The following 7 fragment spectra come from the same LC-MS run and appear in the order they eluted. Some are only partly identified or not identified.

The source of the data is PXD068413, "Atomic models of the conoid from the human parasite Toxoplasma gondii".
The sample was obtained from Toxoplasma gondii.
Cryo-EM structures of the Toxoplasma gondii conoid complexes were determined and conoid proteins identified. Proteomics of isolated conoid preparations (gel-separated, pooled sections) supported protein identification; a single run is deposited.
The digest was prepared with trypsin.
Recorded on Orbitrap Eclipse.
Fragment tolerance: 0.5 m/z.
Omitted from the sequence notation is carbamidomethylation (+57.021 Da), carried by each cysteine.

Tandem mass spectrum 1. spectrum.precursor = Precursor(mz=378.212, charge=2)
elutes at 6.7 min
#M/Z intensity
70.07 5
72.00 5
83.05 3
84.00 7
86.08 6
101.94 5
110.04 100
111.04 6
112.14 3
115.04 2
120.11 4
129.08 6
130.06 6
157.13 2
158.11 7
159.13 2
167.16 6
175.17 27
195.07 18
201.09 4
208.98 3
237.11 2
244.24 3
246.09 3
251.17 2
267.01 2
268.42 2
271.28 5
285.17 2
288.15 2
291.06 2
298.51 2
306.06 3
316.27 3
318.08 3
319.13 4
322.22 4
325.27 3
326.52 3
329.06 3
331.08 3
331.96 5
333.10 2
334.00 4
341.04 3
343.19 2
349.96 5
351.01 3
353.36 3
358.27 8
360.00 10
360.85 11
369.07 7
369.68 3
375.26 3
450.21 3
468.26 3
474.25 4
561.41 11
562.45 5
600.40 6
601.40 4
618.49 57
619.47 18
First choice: HGSVSLR 95%
Modifications: none
Formula: C31H54N12O10
Intensity explained: 35%
Cleavages seen: 5 of 6
Marked peaks:
86.08: immonium L/I
167.16: a_2
175.17: y_1
195.07: b_2
288.15: y_2
375.26: y_3
468.26: b_5
561.41: y_5
562.45: y_5 isotope
600.40: y_6-H2O
618.49: y_6
619.47: y_6 isotope

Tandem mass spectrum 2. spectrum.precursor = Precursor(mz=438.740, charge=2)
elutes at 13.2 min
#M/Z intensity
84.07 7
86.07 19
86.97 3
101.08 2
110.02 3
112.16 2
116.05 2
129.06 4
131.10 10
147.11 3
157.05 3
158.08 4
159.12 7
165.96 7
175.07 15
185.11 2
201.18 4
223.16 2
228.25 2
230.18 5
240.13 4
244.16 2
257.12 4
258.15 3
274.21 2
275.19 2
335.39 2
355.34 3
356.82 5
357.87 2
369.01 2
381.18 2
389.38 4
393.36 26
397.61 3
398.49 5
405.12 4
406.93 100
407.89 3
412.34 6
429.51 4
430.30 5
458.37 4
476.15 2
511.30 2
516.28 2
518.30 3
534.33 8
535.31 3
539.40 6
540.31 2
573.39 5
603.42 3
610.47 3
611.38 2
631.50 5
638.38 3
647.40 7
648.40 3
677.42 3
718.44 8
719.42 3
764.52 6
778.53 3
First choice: no confident match

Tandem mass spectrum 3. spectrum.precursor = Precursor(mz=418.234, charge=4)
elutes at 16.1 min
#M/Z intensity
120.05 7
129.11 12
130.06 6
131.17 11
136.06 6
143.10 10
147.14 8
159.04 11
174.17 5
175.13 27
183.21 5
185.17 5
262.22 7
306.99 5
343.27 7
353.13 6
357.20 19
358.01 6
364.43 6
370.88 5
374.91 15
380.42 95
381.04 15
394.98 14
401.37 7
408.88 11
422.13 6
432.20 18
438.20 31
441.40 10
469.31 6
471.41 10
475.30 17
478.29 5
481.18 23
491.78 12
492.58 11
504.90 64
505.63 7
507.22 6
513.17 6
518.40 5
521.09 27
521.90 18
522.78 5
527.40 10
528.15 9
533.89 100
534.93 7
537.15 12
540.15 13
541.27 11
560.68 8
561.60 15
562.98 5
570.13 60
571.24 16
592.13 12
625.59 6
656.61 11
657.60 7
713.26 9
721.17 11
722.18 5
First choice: unidentified

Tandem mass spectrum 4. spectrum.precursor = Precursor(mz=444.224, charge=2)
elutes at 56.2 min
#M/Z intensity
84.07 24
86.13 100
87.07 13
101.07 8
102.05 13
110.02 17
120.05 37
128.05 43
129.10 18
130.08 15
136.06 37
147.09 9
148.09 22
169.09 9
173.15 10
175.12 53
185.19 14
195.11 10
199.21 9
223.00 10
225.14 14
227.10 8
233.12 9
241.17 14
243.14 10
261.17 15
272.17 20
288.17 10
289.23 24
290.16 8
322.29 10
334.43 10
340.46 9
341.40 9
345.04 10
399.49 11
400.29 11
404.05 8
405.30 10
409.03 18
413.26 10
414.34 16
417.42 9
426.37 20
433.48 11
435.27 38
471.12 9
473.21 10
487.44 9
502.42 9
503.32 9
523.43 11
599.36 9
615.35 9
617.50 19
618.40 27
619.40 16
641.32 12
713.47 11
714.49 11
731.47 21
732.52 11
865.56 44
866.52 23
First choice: unassigned

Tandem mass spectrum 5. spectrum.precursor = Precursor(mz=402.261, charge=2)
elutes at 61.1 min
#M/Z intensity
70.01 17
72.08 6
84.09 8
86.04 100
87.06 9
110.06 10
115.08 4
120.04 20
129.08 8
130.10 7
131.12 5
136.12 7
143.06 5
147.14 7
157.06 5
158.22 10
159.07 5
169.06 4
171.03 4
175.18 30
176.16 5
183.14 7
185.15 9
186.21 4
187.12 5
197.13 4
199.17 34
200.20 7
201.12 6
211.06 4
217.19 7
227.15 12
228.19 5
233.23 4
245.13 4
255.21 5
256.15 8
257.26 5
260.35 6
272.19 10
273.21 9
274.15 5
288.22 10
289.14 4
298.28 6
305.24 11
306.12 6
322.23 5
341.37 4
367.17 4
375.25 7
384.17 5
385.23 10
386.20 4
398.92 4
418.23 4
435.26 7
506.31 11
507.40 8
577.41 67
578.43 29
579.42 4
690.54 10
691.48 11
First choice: LLAAIFR 95%
Modifications: none
Formula: C39H66N10O8
Intensity explained: 38%
Cleavages seen: 6 of 6
Marked peaks:
120.04: immonium F
158.22: y_1-NH3
175.18: y_1
199.17: a_2
227.15: b_2
298.28: b_3
305.24: y_2-NH3
322.23: y_2
435.26: y_3
506.31: y_4
577.41: y_5
578.43: y_5 isotope
690.54: y_6

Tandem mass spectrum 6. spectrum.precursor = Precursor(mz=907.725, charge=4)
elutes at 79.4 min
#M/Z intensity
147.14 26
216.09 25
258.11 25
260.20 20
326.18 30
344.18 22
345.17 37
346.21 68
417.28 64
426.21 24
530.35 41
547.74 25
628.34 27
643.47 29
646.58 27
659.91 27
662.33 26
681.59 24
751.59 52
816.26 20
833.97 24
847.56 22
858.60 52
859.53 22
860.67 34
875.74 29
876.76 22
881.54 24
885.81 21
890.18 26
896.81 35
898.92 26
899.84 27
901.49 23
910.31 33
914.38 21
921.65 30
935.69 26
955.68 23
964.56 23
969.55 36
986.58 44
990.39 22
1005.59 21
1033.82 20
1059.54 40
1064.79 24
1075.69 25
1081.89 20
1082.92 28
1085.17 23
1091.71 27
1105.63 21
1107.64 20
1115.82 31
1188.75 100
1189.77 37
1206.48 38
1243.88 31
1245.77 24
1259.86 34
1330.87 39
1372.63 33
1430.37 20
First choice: GM[Oxidation]STGTLGAAGALLGARPGLGTGAGSVSQEQSQLLAAQK 90%
Modifications: oxidation on M2
Formula: C151H259N47O54S
Intensity explained: 29%
Cleavages seen: 12 of 38
Marked peaks:
147.14: y_1
346.21: y_3
417.28: y_4
530.35: y_5
643.47: y_6
751.59: b_17²⁺
858.60: y_8
859.53: y_8 isotope
921.65: y_19-H2O²⁺
986.58: y_9
1115.82: y_10
1206.48: y_25²⁺
1243.88: y_11
1330.87: y_12

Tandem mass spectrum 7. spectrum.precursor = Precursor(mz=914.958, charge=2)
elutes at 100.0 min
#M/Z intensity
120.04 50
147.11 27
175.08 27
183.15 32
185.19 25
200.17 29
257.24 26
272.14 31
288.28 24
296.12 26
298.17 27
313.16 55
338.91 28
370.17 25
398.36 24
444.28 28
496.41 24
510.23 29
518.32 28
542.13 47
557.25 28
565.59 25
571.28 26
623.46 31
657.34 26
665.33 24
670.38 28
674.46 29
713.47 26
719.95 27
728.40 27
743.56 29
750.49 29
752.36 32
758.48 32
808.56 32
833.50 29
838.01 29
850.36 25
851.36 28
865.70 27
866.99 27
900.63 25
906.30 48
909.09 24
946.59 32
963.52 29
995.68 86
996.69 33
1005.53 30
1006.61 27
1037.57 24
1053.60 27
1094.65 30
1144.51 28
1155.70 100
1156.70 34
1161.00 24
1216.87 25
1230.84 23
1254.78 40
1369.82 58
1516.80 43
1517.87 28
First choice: QALFDVCPASYAALFR 95%
Modifications: only the fixed ones
Formula: C84H125N21O23S
Intensity explained: 34%
Cleavages seen: 6 of 15
Marked peaks:
120.04: immonium F
183.15: b_2-NH3
200.17: b_2
313.16: b_3
657.34: b_6-NH3
674.46: b_6
906.30: prec-H2O²⁺
995.68: y_9
996.69: y_9 isotope
1155.70: y_10
1156.70: y_10 isotope
1254.78: y_11
1369.82: y_12
1516.80: y_13
1517.87: y_13 isotope